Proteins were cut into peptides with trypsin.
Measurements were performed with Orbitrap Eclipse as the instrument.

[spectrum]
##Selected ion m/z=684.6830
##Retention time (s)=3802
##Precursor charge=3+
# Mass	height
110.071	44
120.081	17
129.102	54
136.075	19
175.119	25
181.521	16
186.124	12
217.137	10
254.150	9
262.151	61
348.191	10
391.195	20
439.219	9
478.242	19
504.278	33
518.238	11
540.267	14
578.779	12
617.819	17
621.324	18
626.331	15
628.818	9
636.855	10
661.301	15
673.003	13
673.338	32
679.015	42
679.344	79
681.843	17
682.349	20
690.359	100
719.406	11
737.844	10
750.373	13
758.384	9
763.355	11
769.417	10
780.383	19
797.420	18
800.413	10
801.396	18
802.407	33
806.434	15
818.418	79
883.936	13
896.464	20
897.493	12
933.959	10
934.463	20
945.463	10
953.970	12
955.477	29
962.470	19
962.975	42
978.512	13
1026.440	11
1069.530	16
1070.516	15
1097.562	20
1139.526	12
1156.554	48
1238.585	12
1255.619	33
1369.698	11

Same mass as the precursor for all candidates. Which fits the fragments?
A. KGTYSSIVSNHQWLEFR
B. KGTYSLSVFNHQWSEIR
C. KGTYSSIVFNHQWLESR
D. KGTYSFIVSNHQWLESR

Pick D, KGTYSFIVSNHQWLESR. Matched b and y ion counts: 6 for A, 14 for B, 16 for C and 20 for D.

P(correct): 0.99
Explained peaks:
175.119 y1+
262.151 y2+
391.195 y3+
504.278 y4+
690.359 y5+
818.418 y6+
955.477 y7+
478.242 y7++
1069.530 y8+
1156.554 y9+
578.779 y9++
1255.619 y10+
758.384 y12++
933.959 y15++
962.470 y16++
186.124 b2+
797.420 b7+
1097.562 b10+
617.819 b11++
681.843 b12++
673.338 y5-NH3+
800.413 y6-H2O+
801.396 y6-NH3+
1139.526 y9-NH3+
1238.585 y10-NH3+
953.970 y16-NH3++
780.383 b7-NH3+
679.015 precursor-NH3+++
348.191 int(SFI)
110.071 imm. H
120.081 imm. F
136.075 imm. Y
679.344 precursor-NH3+++ isotope
682.349 b12++ isotope
934.463 y15++ isotope
962.975 y16++ isotope